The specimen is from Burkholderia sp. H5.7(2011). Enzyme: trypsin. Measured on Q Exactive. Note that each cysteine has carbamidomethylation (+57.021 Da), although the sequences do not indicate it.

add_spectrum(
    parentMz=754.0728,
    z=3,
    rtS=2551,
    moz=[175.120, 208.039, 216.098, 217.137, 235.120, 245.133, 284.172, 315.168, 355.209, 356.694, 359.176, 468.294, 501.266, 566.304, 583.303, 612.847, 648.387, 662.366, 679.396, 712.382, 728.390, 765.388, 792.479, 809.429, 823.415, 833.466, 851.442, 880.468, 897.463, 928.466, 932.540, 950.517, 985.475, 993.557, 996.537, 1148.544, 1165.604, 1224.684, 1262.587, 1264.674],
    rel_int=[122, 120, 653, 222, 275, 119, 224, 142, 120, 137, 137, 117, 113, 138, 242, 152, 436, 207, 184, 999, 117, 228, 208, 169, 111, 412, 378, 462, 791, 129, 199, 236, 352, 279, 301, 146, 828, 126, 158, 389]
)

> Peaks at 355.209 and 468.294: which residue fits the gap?
The gap is 113.085, which matches leucine or isoleucine (L/I), residue mass 113.084.

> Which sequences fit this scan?
TNVPHIFAIGDVVGQPM[Oxidation]LAHK, confident

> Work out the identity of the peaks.
216.098  b2
235.120  internal PH
284.172  y2
315.168  b3
355.209  y3
356.694  y6²⁺
468.294  y4
583.303  b11²⁺
648.387  y6-CH4SO
662.366  b6
679.396  internal PHIFAI
712.382  y6
809.429  b7
823.415  y7-NH3
833.466  y8-CH4SO
880.468  b8
897.463  y8
993.557  b9
996.537  y9
1165.604  b11
1264.674  b12
Another precursor seems to contribute: MLNYGYSAFDAVR (2+), giving y1 175.120, b2 245.133, b3 359.176, y7 765.388, y9 985.475, y10 1148.544, y11 1262.587